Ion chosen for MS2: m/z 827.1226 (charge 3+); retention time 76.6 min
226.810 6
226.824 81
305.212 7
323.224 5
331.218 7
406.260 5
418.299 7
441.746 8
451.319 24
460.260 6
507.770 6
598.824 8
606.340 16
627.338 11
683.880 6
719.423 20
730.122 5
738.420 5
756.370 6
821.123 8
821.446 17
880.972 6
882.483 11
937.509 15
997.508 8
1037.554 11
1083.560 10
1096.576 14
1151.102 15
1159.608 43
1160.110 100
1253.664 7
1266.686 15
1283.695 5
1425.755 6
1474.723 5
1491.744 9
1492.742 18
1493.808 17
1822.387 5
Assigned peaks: {"intact tag": 305.212, "y2": 331.218, "b1": 406.260, "y3": 460.260, "y8++": 507.770, "b3": 606.340, "b4": 719.423, "y6-NH3": 756.370, "prec-H2O+++": 821.123, "prec-NH3+++": 821.446, "y15++": 880.972, "b5": 882.483, "y16++": 937.509, "y8-NH3": 997.508, "y18++": 1037.554, "b7": 1083.560, "y9-NH3": 1096.576, "b9": 1253.664, "y11-NH3": 1266.686, "y13-NH3": 1493.808}
Leading candidate: [TMTpro]-TAELYSNLGIVQLAQNERR, 99%
Chemical formula: C101[13C]7H180N30[15N]2O34; Bonds covered: 9 of 18; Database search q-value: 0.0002; Protein's organism: Bdellovibrio bacteriovorus; Order not fixed by the main ion series: A2-E3, S6-N7, L8-G9, I10-V11, Q12-N16

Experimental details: Biological source: Bdellovibrio bacteriovorus HD100. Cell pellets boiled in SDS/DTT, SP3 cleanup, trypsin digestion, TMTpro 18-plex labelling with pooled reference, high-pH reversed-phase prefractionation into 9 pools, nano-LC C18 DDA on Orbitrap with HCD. Sample conditions: strain: HD100 and K-12 MG1655; material: cell pellet; genotype: wild type; medium: Ca/HEPES buffer. For digestion, trypsin was used. The mass spectrometer was Orbitrap Fusion Lumos.